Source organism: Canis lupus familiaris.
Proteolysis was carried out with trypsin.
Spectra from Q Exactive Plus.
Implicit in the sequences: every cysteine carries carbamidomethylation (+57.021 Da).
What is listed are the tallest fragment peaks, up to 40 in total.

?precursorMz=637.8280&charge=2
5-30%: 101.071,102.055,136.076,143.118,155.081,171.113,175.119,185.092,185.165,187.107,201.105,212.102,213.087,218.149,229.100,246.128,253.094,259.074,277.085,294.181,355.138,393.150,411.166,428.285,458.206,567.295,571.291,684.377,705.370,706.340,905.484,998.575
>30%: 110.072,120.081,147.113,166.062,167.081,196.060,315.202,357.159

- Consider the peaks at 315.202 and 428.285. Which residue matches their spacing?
  Between the peaks lies a gap of 113.083, matching leucine or isoleucine (L/I), for which the residue mass is 113.084.

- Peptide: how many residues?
  11 amino acid residues.

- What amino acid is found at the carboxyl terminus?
  That is lysine (K).

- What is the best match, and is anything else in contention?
  EM[+15.9949]PMQTLIPAK
Est. probability: 99%
Other contenders: none

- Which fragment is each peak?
  * 147.11 = y1
* 218.15 = y2
* 315.20 = y3
* 428.29 = y4
* 998.58 = y9
* 277.09 = b2
* 213.09 = b2-CH4SO
* 259.07 = b2-H2O
* 102.06 = a1
* 357.16 = internal-PMQ
* 458.21 = internal-PMQT
* 571.29 = internal-PMQTL
* 684.38 = internal-PMQTLI
* 101.07 = immonium Q

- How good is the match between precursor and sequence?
  From the calculated m/z, 637.8278, an error of +0.3 ppm follows.

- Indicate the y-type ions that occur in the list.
  y1, y2, y3, y4 and y9.

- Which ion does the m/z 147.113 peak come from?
  mz=147.113; ion=y1; description=the last residue (K), charge 1+